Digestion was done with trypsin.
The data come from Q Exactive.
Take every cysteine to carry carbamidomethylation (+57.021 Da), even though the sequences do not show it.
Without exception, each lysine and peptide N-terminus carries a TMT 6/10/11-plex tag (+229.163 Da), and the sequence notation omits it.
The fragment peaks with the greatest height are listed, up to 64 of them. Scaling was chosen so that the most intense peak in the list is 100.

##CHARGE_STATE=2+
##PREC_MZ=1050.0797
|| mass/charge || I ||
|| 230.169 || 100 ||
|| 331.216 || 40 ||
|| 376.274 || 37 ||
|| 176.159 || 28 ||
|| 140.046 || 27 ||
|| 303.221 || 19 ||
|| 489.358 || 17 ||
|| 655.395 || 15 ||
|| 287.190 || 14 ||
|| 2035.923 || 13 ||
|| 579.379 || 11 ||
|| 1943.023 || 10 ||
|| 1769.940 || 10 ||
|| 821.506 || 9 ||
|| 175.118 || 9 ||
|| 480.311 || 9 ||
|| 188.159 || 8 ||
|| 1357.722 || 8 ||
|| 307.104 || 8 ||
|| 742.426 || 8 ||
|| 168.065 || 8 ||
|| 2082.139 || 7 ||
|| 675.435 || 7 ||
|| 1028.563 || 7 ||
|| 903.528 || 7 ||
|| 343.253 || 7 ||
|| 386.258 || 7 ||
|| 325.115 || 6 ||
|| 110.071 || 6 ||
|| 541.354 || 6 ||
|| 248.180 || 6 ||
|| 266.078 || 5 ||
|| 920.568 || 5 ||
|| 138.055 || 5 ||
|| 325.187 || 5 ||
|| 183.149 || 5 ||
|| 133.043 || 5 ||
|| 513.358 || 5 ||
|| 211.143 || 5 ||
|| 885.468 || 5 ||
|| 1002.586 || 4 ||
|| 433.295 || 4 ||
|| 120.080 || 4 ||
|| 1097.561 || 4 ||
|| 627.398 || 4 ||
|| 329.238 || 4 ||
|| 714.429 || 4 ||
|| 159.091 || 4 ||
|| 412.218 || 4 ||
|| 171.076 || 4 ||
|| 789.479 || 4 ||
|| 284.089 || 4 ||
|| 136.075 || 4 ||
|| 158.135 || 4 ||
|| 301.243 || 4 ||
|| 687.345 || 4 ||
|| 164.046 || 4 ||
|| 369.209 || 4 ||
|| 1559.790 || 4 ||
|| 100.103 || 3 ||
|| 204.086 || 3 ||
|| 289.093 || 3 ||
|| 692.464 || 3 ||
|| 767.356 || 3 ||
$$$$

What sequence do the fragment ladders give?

Precursor m/z = 1050.0797, charge = 2+, neutral mass = 2098.145 Da.

y series, reading in from the C-terminus, initial value water plus a proton (19.018):
y1 376.274: +357.256 = K(+229.16)
y2 489.358: +113.084 = L/I
y3 675.435: +186.077 = W
y4 789.479: +114.044 = N
y5 903.528: +114.049 = N
y6 1002.586: +99.058 = V
y? 1357.722: +355.136 = a stretch that the mass alone does not identify
Beyond the last y ion, up to the whole peptide (MH+): 741.43 = a stretch that the mass alone does not identify

b series, reading in from the N-terminus, initial value a proton (1.007):
b1 331.216: +330.209 = T with the terminal +229.16
b3 541.354: +210.138 = possibly L/I + P (order not shown)
b4 655.395: +114.041 = N
b5 742.426: +87.031 = S
b? 1097.561: +355.135 = a stretch that the mass alone does not identify

These steps get as far as T[210.138 Da]NS[355.135 Da]VNNWLK, leaving the gaps open. Leu and Ile weigh the same, so both are written L.

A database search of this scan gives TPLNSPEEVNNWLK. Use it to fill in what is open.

210.138 Da is PL, whose residues add up to 210.137.
355.135 Da is PEE, whose residues add up to 355.138.
Peptide mass: 2098.146 Da (calculated).

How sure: almost certain
Fragment matches: 159.09: immonium W; 230.17: cleaved tag; 303.22: a1; 325.19: int. PLN; 331.22: b1; 376.27: y1; 412.22: int. PLNS; 489.36: y2; 513.36: a3; 541.35: b3; 627.40: a4; 655.40: b4; 675.44: y3; 714.43: a5; 742.43: b5; 789.48: y4; 903.53: y5; 1002.59: y6; 1097.56: b8; 1357.72: y9